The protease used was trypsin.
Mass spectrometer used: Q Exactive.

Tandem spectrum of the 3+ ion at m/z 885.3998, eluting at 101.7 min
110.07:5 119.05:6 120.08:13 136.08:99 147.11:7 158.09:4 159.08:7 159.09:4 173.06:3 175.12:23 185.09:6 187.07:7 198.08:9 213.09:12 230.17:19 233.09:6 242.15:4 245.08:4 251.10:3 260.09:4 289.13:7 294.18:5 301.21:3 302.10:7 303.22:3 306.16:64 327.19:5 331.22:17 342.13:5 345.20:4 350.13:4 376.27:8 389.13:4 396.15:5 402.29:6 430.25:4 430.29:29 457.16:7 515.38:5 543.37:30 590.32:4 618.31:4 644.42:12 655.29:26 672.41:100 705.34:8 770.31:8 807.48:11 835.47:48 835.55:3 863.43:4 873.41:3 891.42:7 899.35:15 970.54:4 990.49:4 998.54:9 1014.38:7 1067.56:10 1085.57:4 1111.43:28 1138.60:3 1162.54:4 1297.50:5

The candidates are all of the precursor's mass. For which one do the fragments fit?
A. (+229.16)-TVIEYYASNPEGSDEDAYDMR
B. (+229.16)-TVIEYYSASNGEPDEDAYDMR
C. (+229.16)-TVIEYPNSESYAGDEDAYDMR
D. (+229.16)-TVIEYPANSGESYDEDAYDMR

(B)
Matched b and y ions: 12 for A, 15 for B, 11 for C and 11 for D.

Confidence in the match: 99%
Explained peaks:
b_4	672.41
immonium Y	136.08
y_2	306.16
b_5	835.47
b_3	543.37
b_2	430.29
y_9	1111.43
y_5	655.29
y_1	175.12
cleaved tag	230.17
b_1	331.22
y_7	899.35
internal PD	213.09
a_4	644.42
a_5	807.48
b_7-H2O	1067.56
b_6	998.54
y_6	770.31
internal PDED	457.16
y_8	1014.38
y_2-NH3	289.13
internal GE	187.07
internal SA	159.08
a_2	402.29
internal YS-H2O	233.09
internal PD-CO	185.09
internal EPD	342.13
a_3	515.38
y_11	1297.50
y_1-NH3	158.09
internal DAY	350.13
a_6	970.54
b_7	1085.57
internal DE	245.08
a_1	303.22
internal YS	251.10
b_8-H2O	1138.60